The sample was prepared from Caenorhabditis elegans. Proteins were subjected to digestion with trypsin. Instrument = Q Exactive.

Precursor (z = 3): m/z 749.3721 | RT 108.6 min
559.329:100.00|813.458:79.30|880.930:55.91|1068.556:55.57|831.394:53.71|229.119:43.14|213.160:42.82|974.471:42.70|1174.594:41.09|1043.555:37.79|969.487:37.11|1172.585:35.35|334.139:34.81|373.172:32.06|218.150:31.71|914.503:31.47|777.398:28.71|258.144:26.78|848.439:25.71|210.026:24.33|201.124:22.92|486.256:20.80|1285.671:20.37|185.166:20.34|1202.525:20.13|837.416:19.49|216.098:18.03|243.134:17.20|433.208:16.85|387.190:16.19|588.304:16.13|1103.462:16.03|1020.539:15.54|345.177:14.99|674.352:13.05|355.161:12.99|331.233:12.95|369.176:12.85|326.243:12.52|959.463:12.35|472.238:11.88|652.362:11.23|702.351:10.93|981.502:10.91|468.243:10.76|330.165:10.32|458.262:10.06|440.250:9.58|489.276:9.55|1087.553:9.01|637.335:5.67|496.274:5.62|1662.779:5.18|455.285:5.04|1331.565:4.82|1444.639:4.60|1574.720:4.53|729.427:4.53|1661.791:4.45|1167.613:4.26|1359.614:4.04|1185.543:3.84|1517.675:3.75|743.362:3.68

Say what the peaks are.
559.329	y5
880.930	y16^2
831.394	y15^2
229.119	b2
974.471	y8
1174.594	y10
373.172	int(DTGV)
218.150	y2
258.144	int(TGV)
201.124	a2
486.256	b5
837.416	y7
387.190	b4
674.352	y6
331.233	y3
369.176	b4-H2O
468.243	b5-H2O
330.165	b3
458.262	a5
1087.553	y9
637.335	y11^2
1661.791	y15
743.362	prec-H2O^3

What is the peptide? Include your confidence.
IDTGVVSGDEVSIHYDPMIAK (confidence 0.99)

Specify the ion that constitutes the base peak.
For m/z 559.329, the assignment is y5: the last 5 residues (PMIAK), charge 1+.

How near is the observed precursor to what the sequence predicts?
The calculated value is m/z 749.3718, and the resulting error is +0.4 ppm.

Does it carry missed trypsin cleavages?
It has none.

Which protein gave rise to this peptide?
Methylcrotonoyl-CoA carboxylase subunit alpha, mitochondrial (mccc-1, O45430), residues 384 to 404.